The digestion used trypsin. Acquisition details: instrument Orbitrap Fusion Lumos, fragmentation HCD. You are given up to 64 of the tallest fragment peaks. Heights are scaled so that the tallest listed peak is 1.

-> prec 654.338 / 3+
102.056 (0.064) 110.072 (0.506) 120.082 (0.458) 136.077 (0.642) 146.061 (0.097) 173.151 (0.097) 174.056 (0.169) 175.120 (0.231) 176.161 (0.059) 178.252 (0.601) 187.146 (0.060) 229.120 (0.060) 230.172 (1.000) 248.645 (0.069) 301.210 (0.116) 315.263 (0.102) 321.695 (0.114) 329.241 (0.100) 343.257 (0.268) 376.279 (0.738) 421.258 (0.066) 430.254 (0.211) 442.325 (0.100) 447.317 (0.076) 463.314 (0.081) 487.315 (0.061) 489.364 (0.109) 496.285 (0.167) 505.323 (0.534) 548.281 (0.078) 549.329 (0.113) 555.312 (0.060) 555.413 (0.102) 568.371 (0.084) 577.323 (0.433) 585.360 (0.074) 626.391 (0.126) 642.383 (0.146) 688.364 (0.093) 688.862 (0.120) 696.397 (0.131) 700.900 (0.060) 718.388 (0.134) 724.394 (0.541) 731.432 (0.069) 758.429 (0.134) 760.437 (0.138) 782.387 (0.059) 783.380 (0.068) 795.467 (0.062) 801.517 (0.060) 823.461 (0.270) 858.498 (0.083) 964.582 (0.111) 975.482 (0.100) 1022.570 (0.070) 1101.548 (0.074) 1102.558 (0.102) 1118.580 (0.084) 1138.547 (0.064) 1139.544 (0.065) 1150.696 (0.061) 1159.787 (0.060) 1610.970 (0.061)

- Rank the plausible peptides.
  (+229.16)-AEFFVYDW(+31.99)HEK(+229.16), probability 90%

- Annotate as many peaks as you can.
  {"376.279": "y1", "505.323": "y2", "642.383": "y3", "321.695": "y3++", "975.482": "y5", "1138.547": "y6", "301.210": "b1", "430.254": "b2", "577.323": "b3", "724.394": "b4", "823.461": "b5", "1101.548": "b7", "487.315": "y2-H2O", "549.329": "a3", "696.397": "a4", "795.467": "a5", "102.056": "imm(E)", "110.072": "imm(H)", "120.082": "imm(F)", "136.077": "imm(Y)", "230.172": "cleaved tag", "1102.558": "b7 isotope", "1139.544": "y6 isotope"}

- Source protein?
  Molybdopterin oxidoreductase (Dhaf_3471, B8FQ28), residues 626 to 636.

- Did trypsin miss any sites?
  Missed sites: 0.